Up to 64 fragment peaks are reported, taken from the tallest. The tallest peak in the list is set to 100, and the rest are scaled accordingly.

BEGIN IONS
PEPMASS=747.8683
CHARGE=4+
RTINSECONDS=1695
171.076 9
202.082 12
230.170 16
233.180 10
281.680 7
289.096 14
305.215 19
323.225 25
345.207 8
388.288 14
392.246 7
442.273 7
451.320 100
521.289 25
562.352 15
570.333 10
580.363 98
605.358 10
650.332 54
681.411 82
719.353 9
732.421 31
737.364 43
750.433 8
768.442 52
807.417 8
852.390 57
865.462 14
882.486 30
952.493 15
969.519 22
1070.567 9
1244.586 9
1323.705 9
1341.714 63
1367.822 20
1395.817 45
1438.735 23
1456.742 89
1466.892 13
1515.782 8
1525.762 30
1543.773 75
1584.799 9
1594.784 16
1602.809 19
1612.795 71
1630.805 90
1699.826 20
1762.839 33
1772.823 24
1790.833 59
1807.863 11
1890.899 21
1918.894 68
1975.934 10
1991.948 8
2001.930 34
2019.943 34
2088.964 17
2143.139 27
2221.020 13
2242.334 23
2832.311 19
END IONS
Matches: {"(+304.21)-SEESN(+0.98)GK(+304.21)DSSC(+57.02)QTSNSTEK(+304.21)": 0.99}
PTMs: a TMTpro tag on the N-terminus, deamidation on N5, a TMTpro tag on K7, carbamidomethylation on C11 and a TMTpro tag on K19 | Matched intensity: 80% | Observed mass: 2987.444 Da
Fragment assignments:
m/z 202.082: internal SN
m/z 281.680: y2-18^2
m/z 289.096: internal C(+57.02)Q
m/z 305.215: cleaved tag
m/z 392.246: b1
m/z 451.320: y1
m/z 521.289: b2
m/z 562.352: y2-18
m/z 580.363: y2
m/z 605.358: internal N(+0.98)GK(+304.21)
m/z 650.332: b3
m/z 681.411: y3
m/z 719.353: b4-18
m/z 737.364: b4
m/z 750.433: y4-18
m/z 768.442: y4
m/z 852.390: b5
m/z 865.462: y5-17
m/z 882.486: y5
m/z 952.493: y6-17
m/z 969.519: y6
m/z 1070.567: y7
m/z 1323.705: b7-18
m/z 1341.714: b7
m/z 1438.735: b8-18
m/z 1456.742: b8
m/z 1515.782: a9
m/z 1525.762: b9-18
m/z 1543.773: b9
m/z 1602.809: a10
m/z 1612.795: b10-18
m/z 1630.805: b10
m/z 1762.839: a11
m/z 1772.823: b11-18
m/z 1790.833: b11
m/z 1890.899: a12
m/z 1918.894: b12
m/z 1991.948: a13
m/z 2001.930: b13-18
m/z 2019.943: b13
m/z 2088.964: b14-18
m/z 2221.020: b15

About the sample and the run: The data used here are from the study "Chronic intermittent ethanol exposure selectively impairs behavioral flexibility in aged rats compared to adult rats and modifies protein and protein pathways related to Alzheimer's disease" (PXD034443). Biological source: Rattus norvegicus. Sample conditions: material: hippocampus; time: aged (70 weeks old at start); tmt mix: ethanol gavage and water gavage rats; fraction: 13. Digested with trypsin. Instrument: Q Exactive HF.